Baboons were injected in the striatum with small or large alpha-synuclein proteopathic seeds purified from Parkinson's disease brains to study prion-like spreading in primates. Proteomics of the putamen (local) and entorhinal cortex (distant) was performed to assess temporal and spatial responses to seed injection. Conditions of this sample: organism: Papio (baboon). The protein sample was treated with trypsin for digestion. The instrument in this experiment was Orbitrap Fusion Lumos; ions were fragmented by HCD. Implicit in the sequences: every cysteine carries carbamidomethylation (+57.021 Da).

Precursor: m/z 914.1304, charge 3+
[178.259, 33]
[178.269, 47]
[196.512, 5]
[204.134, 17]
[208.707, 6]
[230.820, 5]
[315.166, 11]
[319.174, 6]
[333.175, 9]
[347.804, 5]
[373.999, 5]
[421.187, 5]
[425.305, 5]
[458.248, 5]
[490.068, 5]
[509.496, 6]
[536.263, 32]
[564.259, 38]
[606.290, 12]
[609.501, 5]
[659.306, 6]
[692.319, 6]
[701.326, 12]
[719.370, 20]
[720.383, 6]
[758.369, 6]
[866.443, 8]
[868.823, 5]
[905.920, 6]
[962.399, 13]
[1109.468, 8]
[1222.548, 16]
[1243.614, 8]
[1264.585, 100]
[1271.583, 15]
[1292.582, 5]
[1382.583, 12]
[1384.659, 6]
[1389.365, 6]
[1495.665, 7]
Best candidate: [Gln->pyro-Glu]-QKEVNENFAIDLIAEQPVSEVQTR
Posterior probability: 0.60
Observed mass: 2739.369 Da
Interpreted peaks: 458.248 [y8^2], 719.370 [y6], 1243.614 [y11], 1271.583 [b11], 1384.659 [b12]